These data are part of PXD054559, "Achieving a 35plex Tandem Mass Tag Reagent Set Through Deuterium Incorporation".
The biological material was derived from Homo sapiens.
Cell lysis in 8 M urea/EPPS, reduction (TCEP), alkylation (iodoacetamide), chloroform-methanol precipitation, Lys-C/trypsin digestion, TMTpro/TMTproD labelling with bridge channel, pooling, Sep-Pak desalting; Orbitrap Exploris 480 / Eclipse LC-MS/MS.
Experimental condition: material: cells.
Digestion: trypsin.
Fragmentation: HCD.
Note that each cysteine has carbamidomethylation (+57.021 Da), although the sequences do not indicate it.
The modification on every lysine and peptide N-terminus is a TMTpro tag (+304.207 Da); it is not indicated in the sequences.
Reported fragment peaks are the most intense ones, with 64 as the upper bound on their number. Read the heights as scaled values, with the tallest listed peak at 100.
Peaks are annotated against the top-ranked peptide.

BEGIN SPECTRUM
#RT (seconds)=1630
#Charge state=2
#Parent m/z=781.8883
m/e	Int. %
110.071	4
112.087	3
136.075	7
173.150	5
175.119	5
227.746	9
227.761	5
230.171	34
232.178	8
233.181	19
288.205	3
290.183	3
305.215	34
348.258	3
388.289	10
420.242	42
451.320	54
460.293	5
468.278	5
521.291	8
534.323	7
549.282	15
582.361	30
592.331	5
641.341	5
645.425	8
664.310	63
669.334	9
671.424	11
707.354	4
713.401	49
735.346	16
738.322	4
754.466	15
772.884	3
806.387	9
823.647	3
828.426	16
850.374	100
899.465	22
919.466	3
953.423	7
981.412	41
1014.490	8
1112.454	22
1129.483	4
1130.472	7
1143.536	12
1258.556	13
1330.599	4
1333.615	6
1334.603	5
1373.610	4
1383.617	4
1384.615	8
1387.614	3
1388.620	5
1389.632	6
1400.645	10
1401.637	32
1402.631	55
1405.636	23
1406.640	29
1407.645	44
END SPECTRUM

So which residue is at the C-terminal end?
Lysine [K].

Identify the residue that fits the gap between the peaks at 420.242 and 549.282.
The residue mass of glutamate (E) is 129.043, which matches the gap of 129.040.

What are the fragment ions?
[(451.320, "y1 +K"), (582.361, "y2 +M"), (713.401, "y3 +M"), (828.426, "y4 +D"), (899.465, "y5 +A"), (1014.490, "y6 +D"), (1143.536, "y7 +E"), (420.242, "b1 +D"), (549.282, "b2 +E"), (664.310, "b3 +D"), (735.346, "b4 +A"), (850.374, "b5 +D"), (981.412, "b6 +M"), (1112.454, "b7 +M"), (521.291, "a2"), (707.354, "a4"), (953.423, "a6"), (772.884, "precursor-H2O²⁺"), (305.215, "whole tag")]

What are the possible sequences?
DEDADMMK
Chance of being right: 99%
Close rivals: none close